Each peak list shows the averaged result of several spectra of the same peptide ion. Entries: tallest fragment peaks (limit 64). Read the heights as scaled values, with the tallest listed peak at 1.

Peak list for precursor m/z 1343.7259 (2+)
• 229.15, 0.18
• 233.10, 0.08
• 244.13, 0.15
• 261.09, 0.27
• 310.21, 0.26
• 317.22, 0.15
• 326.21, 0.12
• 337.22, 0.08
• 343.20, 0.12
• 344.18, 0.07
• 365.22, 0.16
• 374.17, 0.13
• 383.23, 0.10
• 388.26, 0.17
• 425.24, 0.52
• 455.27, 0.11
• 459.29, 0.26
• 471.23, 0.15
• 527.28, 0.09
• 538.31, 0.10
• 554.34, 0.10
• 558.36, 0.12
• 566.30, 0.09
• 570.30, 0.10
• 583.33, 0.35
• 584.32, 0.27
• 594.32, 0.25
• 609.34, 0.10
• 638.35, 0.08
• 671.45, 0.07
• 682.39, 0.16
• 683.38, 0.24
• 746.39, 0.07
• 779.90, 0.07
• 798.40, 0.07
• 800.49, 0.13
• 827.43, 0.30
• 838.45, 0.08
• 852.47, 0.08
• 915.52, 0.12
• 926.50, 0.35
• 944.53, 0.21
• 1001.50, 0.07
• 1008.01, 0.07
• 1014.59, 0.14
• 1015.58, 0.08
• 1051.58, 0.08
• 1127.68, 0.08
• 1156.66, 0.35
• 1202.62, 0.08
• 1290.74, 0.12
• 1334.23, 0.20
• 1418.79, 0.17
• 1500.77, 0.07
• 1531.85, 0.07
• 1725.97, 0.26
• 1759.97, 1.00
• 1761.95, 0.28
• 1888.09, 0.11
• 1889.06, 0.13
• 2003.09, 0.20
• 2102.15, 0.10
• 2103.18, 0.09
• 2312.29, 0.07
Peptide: EMLPIVDKPMIQ(deam)YIVDEIVAAGIK, probability 99%
Molecular formula: C123H204N26O36S2
Share of listed intensity explained: 41%
Cleavages seen: 17 of 23
From protein: UTP--glucose-1-phosphate uridylyltransferase (galF, P0AAB6)
Location: 27-50
Residues whose order the peaks leave open: E1-M2, P9-Q12, G22-K24
Ions assigned:
425.24 internal-PIVD
926.50 b8
584.32 b5
261.09 b2
310.21 internal-PIV
459.29 y5
683.38 b6
388.26 y4
471.23 b4
317.22 y3
1014.59 y10
800.49 y8
374.17 b3
1889.06 y17
343.20 internal-VDK
915.52 y9
558.36 y6
1290.74 y12
455.27 internal-MLPI
566.30 b5-H2O
2103.18 y19
1015.58 y10 isotope
1127.68 y11
233.10 a2
671.45 y7
798.40 b7

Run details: Sample from Escherichia coli. Precursors were fragmented using HCD.